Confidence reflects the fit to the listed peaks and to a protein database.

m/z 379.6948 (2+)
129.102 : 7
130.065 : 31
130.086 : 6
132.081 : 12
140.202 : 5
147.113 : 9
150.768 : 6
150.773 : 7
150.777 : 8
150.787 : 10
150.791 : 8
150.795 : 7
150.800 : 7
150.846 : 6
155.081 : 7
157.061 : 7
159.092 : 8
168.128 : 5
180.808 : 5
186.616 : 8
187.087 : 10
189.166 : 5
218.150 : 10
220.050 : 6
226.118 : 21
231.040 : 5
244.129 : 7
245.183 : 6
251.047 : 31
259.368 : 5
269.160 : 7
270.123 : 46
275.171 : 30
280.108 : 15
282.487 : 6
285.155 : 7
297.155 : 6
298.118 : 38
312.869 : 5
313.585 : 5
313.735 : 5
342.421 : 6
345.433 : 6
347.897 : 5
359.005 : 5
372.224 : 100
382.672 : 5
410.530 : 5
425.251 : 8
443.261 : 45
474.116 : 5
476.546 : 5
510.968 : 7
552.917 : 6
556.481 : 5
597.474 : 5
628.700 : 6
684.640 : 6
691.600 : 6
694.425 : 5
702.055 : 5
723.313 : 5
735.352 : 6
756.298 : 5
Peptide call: EWAPGAK (0.99)
Mods: none
Chemical formula: C35H51N9O10
Theoretical neutral mass: 757.3759 Da
Share of listed intensity explained: 41%
Cleavages seen: 5 of 6
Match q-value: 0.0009
Neutral mass: 757.375 Da
Fragment annotation:
m/z 129.102: y(1)-H2O
m/z 130.086: y(1)-NH3
m/z 147.113: y(1)
m/z 159.092: immonium W
m/z 186.616: y(4)++
m/z 218.150: y(2)
m/z 226.118: internal-APG
m/z 275.171: y(3)
m/z 297.155: internal-APGA
m/z 298.118: b(2)-H2O
m/z 372.224: y(4)
m/z 443.261: y(5)

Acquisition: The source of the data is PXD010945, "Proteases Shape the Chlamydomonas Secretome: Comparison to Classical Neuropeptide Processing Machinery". In terms of species, the sample is from Chlamydomonas reinhardtii. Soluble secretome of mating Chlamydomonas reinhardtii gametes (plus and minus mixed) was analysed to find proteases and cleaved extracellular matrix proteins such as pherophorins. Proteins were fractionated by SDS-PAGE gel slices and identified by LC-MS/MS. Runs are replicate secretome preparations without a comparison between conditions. Sample conditions: material: soluble secretome of mating gametes; extract: SDS-PAGE gel slice, tryptic digest. The sample was digested using trypsin. These spectra were measured on Orbitrap Fusion.